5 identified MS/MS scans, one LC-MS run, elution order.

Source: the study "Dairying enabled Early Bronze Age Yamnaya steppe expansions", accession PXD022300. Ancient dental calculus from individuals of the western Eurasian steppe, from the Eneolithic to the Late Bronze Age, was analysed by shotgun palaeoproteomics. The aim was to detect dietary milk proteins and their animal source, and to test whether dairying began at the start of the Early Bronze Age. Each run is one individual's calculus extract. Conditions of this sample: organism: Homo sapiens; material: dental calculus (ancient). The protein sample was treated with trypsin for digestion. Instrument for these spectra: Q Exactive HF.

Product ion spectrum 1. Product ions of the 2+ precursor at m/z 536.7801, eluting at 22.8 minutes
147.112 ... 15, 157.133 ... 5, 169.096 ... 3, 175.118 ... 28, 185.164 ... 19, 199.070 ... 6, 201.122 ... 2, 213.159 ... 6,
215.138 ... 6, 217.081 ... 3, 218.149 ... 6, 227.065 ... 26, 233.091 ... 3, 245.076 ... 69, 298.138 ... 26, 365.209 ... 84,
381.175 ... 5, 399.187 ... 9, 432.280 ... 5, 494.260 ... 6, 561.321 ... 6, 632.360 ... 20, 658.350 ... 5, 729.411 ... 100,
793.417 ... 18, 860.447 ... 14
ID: EDVPAETIAK
Reliability: very strong, 99%
Alternatives: nothing close
Precursor error: +0.8 ppm
Assigned peaks:
147.112 ... 15 = y1, 157.133 ... 5 = none, 169.096 ... 3 = internal-PA, 175.118 ... 28 = none, 185.164 ... 19 = none, 199.070 ... 6 = none, 201.122 ... 2 = y2-NH3, 213.159 ... 6 = none,
215.138 ... 6 = internal-TI, 217.081 ... 3 = a2, 218.149 ... 6 = y2, 227.065 ... 26 = b2-H2O, 233.091 ... 3 = none, 245.076 ... 69 = b2, 298.138 ... 26 = internal-PAE, 365.209 ... 84 = y7(2+),
381.175 ... 5 = none, 399.187 ... 9 = internal-PAET, 432.280 ... 5 = y4, 494.260 ... 6 = none, 561.321 ... 6 = y5, 632.360 ... 20 = y6, 658.350 ... 5 = none, 729.411 ... 100 = y7,
793.417 ... 18 = none, 860.447 ... 14 = none

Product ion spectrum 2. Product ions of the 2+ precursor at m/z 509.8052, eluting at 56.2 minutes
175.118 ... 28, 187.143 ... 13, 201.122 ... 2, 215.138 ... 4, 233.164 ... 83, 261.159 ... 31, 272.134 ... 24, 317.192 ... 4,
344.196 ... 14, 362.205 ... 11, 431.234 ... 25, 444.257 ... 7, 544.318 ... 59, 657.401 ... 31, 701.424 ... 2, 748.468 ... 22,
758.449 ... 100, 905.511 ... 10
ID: LFTLLNAAR
Reliability: very strong, 99%
Alternatives: nothing close
Precursor error: -1.2 ppm
Assigned peaks:
175.118 ... 28 = y1, 187.143 ... 13 = internal-TL-CO, 201.122 ... 2 = none, 215.138 ... 4 = internal-TL, 233.164 ... 83 = a2, 261.159 ... 31 = b2, 272.134 ... 24 = none, 317.192 ... 4 = y3,
344.196 ... 14 = b3-H2O, 362.205 ... 11 = b3, 431.234 ... 25 = y4, 444.257 ... 7 = y8-H2O(2+), 544.318 ... 59 = y5, 657.401 ... 31 = y6, 701.424 ... 2 = none, 748.468 ... 22 = none,
758.449 ... 100 = y7, 905.511 ... 10 = y8

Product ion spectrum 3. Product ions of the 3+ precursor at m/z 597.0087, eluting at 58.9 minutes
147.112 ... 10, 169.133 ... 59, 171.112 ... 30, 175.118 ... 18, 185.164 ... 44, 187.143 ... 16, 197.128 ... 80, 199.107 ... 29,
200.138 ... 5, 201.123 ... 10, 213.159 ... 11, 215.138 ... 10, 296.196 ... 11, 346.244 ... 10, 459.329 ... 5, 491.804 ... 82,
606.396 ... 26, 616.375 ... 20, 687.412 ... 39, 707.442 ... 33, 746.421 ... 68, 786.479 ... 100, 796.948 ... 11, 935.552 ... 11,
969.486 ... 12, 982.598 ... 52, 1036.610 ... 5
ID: VPTPTGSLTDLTFIAKK
Reliability: very strong, 99%
Alternatives: nothing close
Precursor error: +0.5 ppm
Assigned peaks:
147.112 ... 10 = y1, 169.133 ... 59 = a2, 171.112 ... 30 = internal-PT-CO, 175.118 ... 18 = none, 185.164 ... 44 = none, 187.143 ... 16 = internal-LT-CO, 197.128 ... 80 = b2, 199.107 ... 29 = internal-PT,
200.138 ... 5 = internal-AK, 201.123 ... 10 = internal-SL, 213.159 ... 11 = none, 215.138 ... 10 = internal-LT, 296.196 ... 11 = none, 346.244 ... 10 = y3, 459.329 ... 5 = y4, 491.804 ... 82 = none,
606.396 ... 26 = y5, 616.375 ... 20 = none, 687.412 ... 39 = none, 707.442 ... 33 = y6, 746.421 ... 68 = y14(2+), 786.479 ... 100 = none, 796.948 ... 11 = y15(2+), 935.552 ... 11 = y8,
969.486 ... 12 = b10, 982.598 ... 52 = none, 1036.610 ... 5 = y9

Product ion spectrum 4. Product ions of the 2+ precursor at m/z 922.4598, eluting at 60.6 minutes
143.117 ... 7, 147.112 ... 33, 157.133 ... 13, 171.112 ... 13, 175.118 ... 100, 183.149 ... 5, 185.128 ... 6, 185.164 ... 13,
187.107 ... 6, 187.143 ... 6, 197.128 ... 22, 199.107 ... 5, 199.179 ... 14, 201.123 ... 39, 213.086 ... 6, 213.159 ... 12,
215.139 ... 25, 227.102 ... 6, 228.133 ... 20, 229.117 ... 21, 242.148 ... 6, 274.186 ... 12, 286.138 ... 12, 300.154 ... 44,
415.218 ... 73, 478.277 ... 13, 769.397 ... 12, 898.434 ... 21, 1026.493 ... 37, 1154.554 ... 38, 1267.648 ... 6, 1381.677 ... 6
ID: ADLYNLQQEYQGFVR
Reliability: strong, 90%
Alternatives: nothing close
Precursor error: +8.1 ppm
Assigned peaks:
143.117 ... 7 = none, 147.112 ... 33 = none, 157.133 ... 13 = none, 171.112 ... 13 = none, 175.118 ... 100 = y1, 183.149 ... 5 = none, 185.128 ... 6 = none, 185.164 ... 13 = none,
187.107 ... 6 = none, 187.143 ... 6 = none, 197.128 ... 22 = none, 199.107 ... 5 = none, 199.179 ... 14 = none, 201.123 ... 39 = internal-DL-CO, 213.086 ... 6 = none, 213.159 ... 12 = none,
215.139 ... 25 = none, 227.102 ... 6 = none, 228.133 ... 20 = internal-NL, 229.117 ... 21 = internal-DL, 242.148 ... 6 = internal-LQ, 274.186 ... 12 = y2, 286.138 ... 12 = none, 300.154 ... 44 = b3,
415.218 ... 73 = none, 478.277 ... 13 = y4, 769.397 ... 12 = y6, 898.434 ... 21 = y7, 1026.493 ... 37 = y8, 1154.554 ... 38 = y9, 1267.648 ... 6 = y10, 1381.677 ... 6 = y11

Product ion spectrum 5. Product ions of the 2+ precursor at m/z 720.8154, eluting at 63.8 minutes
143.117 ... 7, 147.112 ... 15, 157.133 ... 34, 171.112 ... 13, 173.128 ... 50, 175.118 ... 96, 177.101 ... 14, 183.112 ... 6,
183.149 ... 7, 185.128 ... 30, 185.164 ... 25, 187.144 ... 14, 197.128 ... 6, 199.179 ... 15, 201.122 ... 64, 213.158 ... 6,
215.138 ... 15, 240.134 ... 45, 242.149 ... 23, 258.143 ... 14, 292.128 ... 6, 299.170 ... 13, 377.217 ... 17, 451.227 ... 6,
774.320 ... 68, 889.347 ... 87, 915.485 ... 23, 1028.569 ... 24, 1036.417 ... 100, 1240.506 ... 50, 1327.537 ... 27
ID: LSGFFDC[+57.0215]YFER
Reliability: very strong, 99%
Alternatives: nothing close
Precursor error: -1.2 ppm
Assigned peaks:
143.117 ... 7 = none, 147.112 ... 15 = none, 157.133 ... 34 = none, 171.112 ... 13 = none, 173.128 ... 50 = a2, 175.118 ... 96 = y1, 177.101 ... 14 = none, 183.112 ... 6 = b2-H2O,
183.149 ... 7 = none, 185.128 ... 30 = none, 185.164 ... 25 = none, 187.144 ... 14 = none, 197.128 ... 6 = none, 199.179 ... 15 = none, 201.122 ... 64 = b2, 213.158 ... 6 = none,
215.138 ... 15 = none, 240.134 ... 45 = b3-H2O, 242.149 ... 23 = none, 258.143 ... 14 = b3, 292.128 ... 6 = internal-SGF, 299.170 ... 13 = none, 377.217 ... 17 = none, 451.227 ... 6 = y3,
774.320 ... 68 = y5, 889.347 ... 87 = y6, 915.485 ... 23 = none, 1028.569 ... 24 = none, 1036.417 ... 100 = y7, 1240.506 ... 50 = y9, 1327.537 ... 27 = y10